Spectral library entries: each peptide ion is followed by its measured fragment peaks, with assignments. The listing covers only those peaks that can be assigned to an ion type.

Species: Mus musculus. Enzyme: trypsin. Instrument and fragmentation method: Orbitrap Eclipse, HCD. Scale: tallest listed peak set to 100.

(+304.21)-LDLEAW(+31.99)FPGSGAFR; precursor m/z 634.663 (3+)
1127.527 (6)[y(10)]  1064.559 (19)[b(6)]  1056.491 (5)[y(9)]  1039.464 (6)[y(9)-NH3]  1036.562 (9)[a(6)]  846.488 (11)[b(5)]  838.421 (16)[y(8)]  775.452 (47)[b(4)]
747.457 (9)[a(4)]  691.352 (100)[y(7)]  674.326 (12)[y(7)-NH3]  673.341 (4)[y(7)-H2O]  646.410 (37)[b(3)]  618.415 (5)[a(3)]  594.300 (39)[y(6)]  577.273 (4)[y(6)-NH3]
537.279 (13)[y(5)]  533.325 (57)[b(2)]  517.241 (3)[internal-PGSGAF]  450.246 (6)[y(4)]  433.219 (3)[y(4)-NH3]  418.299 (15)[b(1)]  390.304 (6)[a(1)]  370.172 (5)[internal-PGSGA]
346.180 (9)[y(7)^2+]  337.175 (3)[y(7)-H2O^2+]  322.187 (3)[y(2)]  305.215 (7)[tag ion]  305.161 (8)[y(2)-NH3]  299.136 (3)[internal-PGSG]  290.113 (3)[internal-AW(+31.99)]  242.113 (4)[internal-PGS]
216.098 (2)[internal-SGA]  175.119 (11)[y(1)]  158.092 (4)[y(1)-NH3]  155.081 (5)[internal-PG]  120.081 (47)[Imm-F]
Conf.: strong, 90%

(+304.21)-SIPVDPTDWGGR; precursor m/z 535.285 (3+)
1002.466 (3)[y(9)]  903.395 (17)[y(8)]  885.385 (3)[y(8)-H2O]  816.478 (18)[b(5)]  788.369 (68)[y(7)]  771.347 (3)[y(7)-NH3]  770.358 (11)[y(7)-H2O]  701.451 (10)[b(4)]
691.316 (25)[y(6)]  673.457 (4)[a(4)]  602.383 (2)[b(3)]  590.268 (18)[y(5)]  505.331 (100)[b(2)]  487.320 (12)[b(2)-H2O]  477.336 (16)[a(2)]  475.241 (46)[y(4)]
458.215 (2)[y(4)-NH3]  394.688 (9)[y(7)^2+]  392.247 (38)[b(1)]  385.683 (2)[y(7)-H2O^2+]  364.252 (3)[a(1)]  314.135 (5)[internal-DPT]  312.155 (20)[internal-PVD]  305.215 (10)[tag ion]
296.124 (2)[internal-DPT-H2O]  289.162 (7)[y(3)]  272.136 (2)[y(3)-NH3]  213.087 (2)[internal-DP]  199.108 (5)[internal-PT]  197.128 (3)[internal-PV]  185.092 (2)[internal-DP-CO]  175.119 (4)[y(1)]
171.113 (8)[internal-PT-CO]  169.134 (10)[internal-PV-CO]  159.092 (4)[Imm-W]
Conf.: very strong, 99%

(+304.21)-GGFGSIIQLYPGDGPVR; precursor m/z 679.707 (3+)
1214.653 (9)[y(11)]  1177.690 (3)[b(9)]  1101.568 (27)[y(10)]  1084.543 (9)[y(10)-NH3]  1083.562 (3)[y(10)-H2O]  1064.606 (16)[b(8)]  973.510 (39)[y(9)]  936.547 (30)[b(7)]
908.553 (2)[a(7)]  860.426 (53)[y(8)]  843.400 (3)[y(8)-NH3]  842.415 (3)[y(8)-H2O]  823.463 (100)[b(6)]  805.453 (15)[b(6)-H2O]  795.468 (17)[a(6)]  710.379 (89)[b(5)]
697.362 (100)[y(7)]  692.368 (48)[b(5)-H2O]  682.384 (11)[a(5)]  623.347 (13)[b(4)]  600.310 (12)[y(6)]  583.284 (2)[y(6)-NH3]  566.325 (7)[b(3)]  543.288 (4)[y(5)]
538.331 (2)[a(3)]  523.251 (3)[internal-PGDGPV]  430.717 (2)[y(8)^2+]  428.261 (77)[y(4)]  419.257 (8)[b(2)]  411.235 (5)[y(4)-NH3]  371.240 (3)[y(3)]  362.236 (2)[b(1)]
355.233 (4)[internal-IIQ]  354.213 (3)[y(3)-NH3]  349.185 (9)[y(7)^2+]  327.130 (2)[internal-PGDG]  305.214 (4)[tag ion]  270.108 (3)[internal-PGD]  242.150 (17)[internal-IQ]  214.155 (3)[internal-IQ-CO]
197.128 (3)[internal-PV]  175.119 (12)[y(1)]  155.081 (2)[internal-PG]  136.076 (18)[Imm-Y]  120.081 (8)[Imm-F]
Conf.: very strong, 99%